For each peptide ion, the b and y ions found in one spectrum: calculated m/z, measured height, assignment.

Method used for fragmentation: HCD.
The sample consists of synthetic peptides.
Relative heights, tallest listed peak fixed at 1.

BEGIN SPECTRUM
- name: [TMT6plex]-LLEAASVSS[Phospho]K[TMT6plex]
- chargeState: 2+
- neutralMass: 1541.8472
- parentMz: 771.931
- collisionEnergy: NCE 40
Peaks
343.254:1.00 (b1+)
376.276:0.50 (y1+)
456.338:0.42 (b2+)
585.381:0.59 (b3+)
656.418:0.39 (b4+)
727.455:0.31 (b5+)
814.487:0.31 (b6+)
913.556:0.08 (b7+)
1000.588:0.04 (b8+)
END SPECTRUM

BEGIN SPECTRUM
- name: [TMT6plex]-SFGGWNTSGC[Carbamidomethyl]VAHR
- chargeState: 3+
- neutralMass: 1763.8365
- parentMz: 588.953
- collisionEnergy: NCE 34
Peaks
156.593:0.01 (y2++)
175.119:0.30 (y1+)
192.111:0.01 (y3++)
241.645:0.02 (y4++)
312.178:0.16 (y2+)
317.202:0.06 (b1+)
321.661:0.03 (y5++)
350.171:0.08 (y6++)
383.215:0.35 (y3+)
393.687:0.11 (y7++)
444.211:0.05 (y8++)
464.271:0.10 (b2+)
482.283:0.23 (y4+)
501.233:0.02 (y9++)
521.292:0.20 (b3+)
578.314:1.00 (b4+)
642.314:0.19 (y5+)
699.336:0.68 (y6+)
764.393:0.50 (b5+)
786.368:0.57 (y7+)
878.436:0.29 (b6+)
887.415:0.26 (y8+)
979.484:0.05 (b7+)
1001.458:0.09 (y9+)
1123.537:0.02 (b9+)
END SPECTRUM

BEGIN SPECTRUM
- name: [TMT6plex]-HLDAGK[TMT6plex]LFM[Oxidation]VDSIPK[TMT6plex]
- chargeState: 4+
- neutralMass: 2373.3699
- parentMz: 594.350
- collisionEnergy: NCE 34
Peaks
237.168:0.21 (y2++)
298.174:0.06 (b3++)
333.692:0.02 (b4++)
360.890:0.22 (b6+++)
362.203:0.02 (b5++)
367.229:0.06 (b1+)
376.276:0.21 (y1+)
398.585:0.25 (b7+++)
447.608:0.06 (b8+++)
473.328:1.00 (y2+)
480.313:0.03 (b2+)
496.620:0.11 (b9+++)
540.832:0.18 (b6++)
567.985:0.02 (b11+++)
586.413:0.02 (y3+)
591.326:0.01 (y8++)
594.020:0.06 (y12+++)
595.340:0.08 (b3+)
597.374:0.21 (b7++)
666.377:0.02 (b4+)
670.908:0.23 (b8++)
673.445:0.03 (y4+)
744.426:0.16 (b9++)
788.472:0.02 (y5+)
793.960:0.03 (b10++)
851.474:0.10 (b11++)
855.007:0.02 (y11++)
894.990:0.07 (b12++)
END SPECTRUM

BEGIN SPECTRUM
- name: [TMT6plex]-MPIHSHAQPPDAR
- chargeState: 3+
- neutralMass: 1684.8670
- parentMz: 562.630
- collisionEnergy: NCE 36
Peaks
175.119:0.21 (y1+)
246.156:1.00 (y2+)
278.148:0.01 (y5++)
354.707:0.10 (b4++)
361.211:0.24 (b1+)
398.223:0.10 (b5++)
446.225:0.07 (y8++)
466.752:0.20 (b6++)
489.741:0.02 (y9++)
502.271:0.20 (b7++)
555.289:0.48 (y5+)
558.271:0.03 (y10++)
566.300:0.20 (b8++)
571.348:0.36 (b3+)
663.339:0.04 (y12++)
683.347:0.20 (y6+)
708.406:0.24 (b4+)
720.866:0.04 (b11++)
754.384:0.38 (y7+)
756.385:0.04 (b12++)
795.438:0.18 (b5+)
891.443:0.09 (y8+)
932.497:0.03 (b6+)
978.475:0.06 (y9+)
1003.534:0.02 (b7+)
1115.534:0.02 (y10+)
1131.593:0.04 (b8+)
END SPECTRUM

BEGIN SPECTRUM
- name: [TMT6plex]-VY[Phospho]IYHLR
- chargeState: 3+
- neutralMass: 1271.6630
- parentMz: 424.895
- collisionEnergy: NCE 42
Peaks
175.119:0.71 (y1+)
213.135:0.21 (y3++)
288.203:0.62 (y2+)
329.239:1.00 (b1+)
425.262:0.49 (y3+)
572.268:0.88 (b2+)
588.325:0.26 (y4+)
685.352:0.11 (b3+)
END SPECTRUM

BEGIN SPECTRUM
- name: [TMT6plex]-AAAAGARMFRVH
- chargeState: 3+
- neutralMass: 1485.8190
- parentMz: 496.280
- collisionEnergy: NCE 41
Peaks
156.077:1.00 (y1+)
255.145:0.08 (y2+)
301.207:0.16 (b1+)
345.181:0.02 (y5++)
372.244:0.28 (b2+)
399.743:0.13 (b7++)
411.246:0.04 (y3+)
443.282:0.54 (b3+)
465.263:0.04 (b8++)
514.319:0.21 (b4+)
538.797:0.12 (b9++)
558.315:0.11 (y4+)
571.340:0.30 (b5+)
593.817:0.02 (y11++)
642.377:0.08 (b6+)
689.355:0.12 (y5+)
END SPECTRUM

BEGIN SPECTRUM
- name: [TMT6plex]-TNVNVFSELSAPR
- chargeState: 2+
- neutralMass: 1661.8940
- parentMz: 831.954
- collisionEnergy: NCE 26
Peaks
175.119:0.16 (y1+)
272.172:0.40 (y2+)
331.218:0.61 (b1+)
343.209:0.15 (y3+)
430.241:0.19 (y4+)
445.261:0.38 (b2+)
543.325:1.00 (y5+)
544.329:0.75 (b3+)
658.372:0.32 (b4+)
672.367:0.07 (y6+)
757.441:0.62 (b5+)
759.400:0.26 (y7+)
904.509:0.37 (b6+)
906.468:0.55 (y8+)
1005.536:0.18 (y9+)
1119.579:0.68 (y10+)
1120.584:1.00 (b8+)
1320.700:0.25 (b10+)
1332.691:0.47 (y12+)
1391.737:0.36 (b11+)
END SPECTRUM

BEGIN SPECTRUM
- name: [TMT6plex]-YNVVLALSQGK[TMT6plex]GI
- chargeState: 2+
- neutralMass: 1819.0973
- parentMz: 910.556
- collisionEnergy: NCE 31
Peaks
393.234:0.31 (b1+)
507.276:0.28 (b2+)
546.381:0.08 (y3+)
603.403:0.29 (y4+)
606.345:0.52 (b3+)
705.413:0.64 (b4+)
714.443:0.03 (y12++)
731.461:0.14 (y5+)
816.498:0.57 (b11++)
818.493:1.00 (y6+)
845.009:0.22 (b12++)
889.534:0.45 (b6+)
931.577:0.34 (y7+)
1002.615:0.63 (y8+)
1089.651:0.07 (b8+)
1115.699:0.33 (y9+)
1214.767:0.21 (y10+)
1217.709:0.03 (b9+)
1274.731:0.02 (b10+)
1313.835:0.05 (y11+)
1427.878:0.07 (y12+)
END SPECTRUM